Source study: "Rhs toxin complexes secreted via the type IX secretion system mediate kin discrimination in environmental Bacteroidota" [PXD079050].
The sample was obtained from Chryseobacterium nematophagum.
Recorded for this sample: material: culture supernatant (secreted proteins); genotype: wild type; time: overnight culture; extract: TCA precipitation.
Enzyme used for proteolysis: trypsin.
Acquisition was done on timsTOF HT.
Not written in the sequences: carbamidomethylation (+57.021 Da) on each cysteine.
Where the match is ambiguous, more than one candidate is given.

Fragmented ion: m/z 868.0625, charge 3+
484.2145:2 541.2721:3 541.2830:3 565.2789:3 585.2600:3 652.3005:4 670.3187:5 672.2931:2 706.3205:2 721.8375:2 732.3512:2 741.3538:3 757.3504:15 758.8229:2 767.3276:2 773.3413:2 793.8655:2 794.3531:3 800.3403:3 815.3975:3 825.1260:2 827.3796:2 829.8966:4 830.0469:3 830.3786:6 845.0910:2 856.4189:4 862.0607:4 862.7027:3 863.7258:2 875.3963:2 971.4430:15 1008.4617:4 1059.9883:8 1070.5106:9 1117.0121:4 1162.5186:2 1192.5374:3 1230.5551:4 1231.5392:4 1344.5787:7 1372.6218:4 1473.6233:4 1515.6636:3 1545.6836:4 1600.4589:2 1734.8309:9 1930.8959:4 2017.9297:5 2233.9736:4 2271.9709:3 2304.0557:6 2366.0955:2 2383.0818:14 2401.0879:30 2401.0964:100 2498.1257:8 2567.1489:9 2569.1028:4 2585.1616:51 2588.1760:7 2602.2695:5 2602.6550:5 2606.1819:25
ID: NSPANTSTKDLENCVDVSEHQEK (0.99)
Modifications: only the fixed ones; Elemental formula: C104H168N32O44S; Error: +1.7 ppm; Share of listed intensity explained: 53%; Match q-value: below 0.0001; Neutral mass: 2601.166 Da; Residues the ladder does not order: K9-D10, H20-K23
Identified fragments: 541.2721 y(4), 670.3187 y(5), 757.3504 y(6), 856.4189 y(7), 971.4430 y(8), 1070.5106 y(9), 1230.5551 y(10), 1344.5787 y(11), 1473.6233 y(12), 793.8655 y(13)²⁺, 1930.8959 y(16), 2017.9297 y(17), 1059.9883 y(18)²⁺, 1117.0121 y(19)²⁺, 2304.0557 y(20), 2401.0964 y(21), 830.0469 y(22)³⁺, 484.2145 b(5), 585.2600 b(6), 672.2931 b(7), 773.3413 b(8), 565.2789 b(11)²⁺, 1372.6218 b(13), 652.3005 y(5)-H2O, 2383.0818 y(21)-H2O, 1192.5374 y(21)-NH3²⁺, 1515.6636 b(14)-NH3, 862.0607 precursor-H2O³⁺, 830.3786 y(22)³⁺ iso1